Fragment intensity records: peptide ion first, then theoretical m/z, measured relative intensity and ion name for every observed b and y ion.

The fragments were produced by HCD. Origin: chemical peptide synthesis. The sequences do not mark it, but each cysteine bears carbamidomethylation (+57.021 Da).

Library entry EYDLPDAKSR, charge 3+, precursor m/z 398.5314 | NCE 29
175.119:40 (y1);
231.145:80 (y4^2);
262.151:70 (y2);
288.659:50 (y5^2);
337.185:999 (y6^2);
390.246:50 (y3);
393.727:80 (y7^2);
451.241:50 (y8^2);
461.283:260 (y4);
576.310:300 (y5);
673.363:320 (y6)

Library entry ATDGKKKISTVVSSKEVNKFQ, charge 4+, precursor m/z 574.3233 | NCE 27
147.076:833 (y1);
173.092:333 (b2);
294.145:333 (y2);
365.216:166 (b7^2);
421.758:500 (b8^2);
515.798:166 (b10^2);
533.780:333 (y9^2);
536.283:500 (y4);
553.981:333 (b16^3);
565.332:999 (b11^2);
583.314:666 (y10^2);
614.867:166 (b12^2);
632.848:333 (y11^2);
635.351:500 (y5);
658.383:166 (b13^2);
669.725:333 (y18^3);
683.372:333 (y12^2);
701.899:166 (b14^2);
708.067:833 (y19^3);
716.739:166 (b20^3);
726.888:500 (y13^2);
741.750:333 (y20^3);
764.394:333 (y6);
765.946:166 (b15^2)

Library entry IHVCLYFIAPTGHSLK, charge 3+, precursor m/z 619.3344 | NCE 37
147.113:130 (y1);
251.150:220 (b2);
260.197:70 (y2);
347.229:100 (y3);
350.219:230 (b3);
370.208:300 (y7^2);
484.288:80 (y4);
510.249:300 (b4);
541.309:200 (y5);
623.333:470 (b5);
642.357:270 (y6);
739.410:999 (y7);
786.397:679 (b6);
810.447:509 (y8);
923.531:70 (y9);
933.465:480 (b7);
1070.599:50 (y10)